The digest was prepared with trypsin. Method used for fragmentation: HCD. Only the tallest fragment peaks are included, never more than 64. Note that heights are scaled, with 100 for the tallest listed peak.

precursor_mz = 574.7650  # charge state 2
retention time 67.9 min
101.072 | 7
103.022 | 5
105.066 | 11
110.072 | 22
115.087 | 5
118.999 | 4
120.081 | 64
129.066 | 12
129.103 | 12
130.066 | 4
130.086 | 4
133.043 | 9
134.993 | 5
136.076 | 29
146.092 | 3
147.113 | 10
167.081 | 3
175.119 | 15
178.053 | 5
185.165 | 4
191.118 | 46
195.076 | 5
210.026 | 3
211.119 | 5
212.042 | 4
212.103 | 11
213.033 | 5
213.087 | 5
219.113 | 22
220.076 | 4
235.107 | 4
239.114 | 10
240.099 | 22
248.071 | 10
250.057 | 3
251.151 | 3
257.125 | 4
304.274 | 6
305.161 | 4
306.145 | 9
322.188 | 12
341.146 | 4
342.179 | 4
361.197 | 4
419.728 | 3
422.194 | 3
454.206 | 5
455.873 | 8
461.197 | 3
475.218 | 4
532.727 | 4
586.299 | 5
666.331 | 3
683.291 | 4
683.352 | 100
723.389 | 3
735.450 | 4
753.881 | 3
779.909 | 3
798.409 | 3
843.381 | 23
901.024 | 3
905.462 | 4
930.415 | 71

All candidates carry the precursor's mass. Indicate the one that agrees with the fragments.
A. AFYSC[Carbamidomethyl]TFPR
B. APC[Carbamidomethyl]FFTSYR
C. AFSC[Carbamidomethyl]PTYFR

It's C: AFSC[Carbamidomethyl]PTYFR.

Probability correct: 0.99
What each peak is: 120.081 imm(F) | 133.043 imm(C(cam)) | 136.076 imm(Y) | 175.119 y1 | 191.118 a2 | 219.113 b2 | 220.076 internal SC[Carbamidomethyl]-CO | 235.107 internal FS | 248.071 internal SC[Carbamidomethyl] | 305.161 y2-NH3 | 306.145 b3 | 322.188 y2 | 342.179 y5^2 | 422.194 y6^2 | 586.299 y4 | 666.331 y5-NH3 | 683.352 y5 | 843.381 y6 | 930.415 y7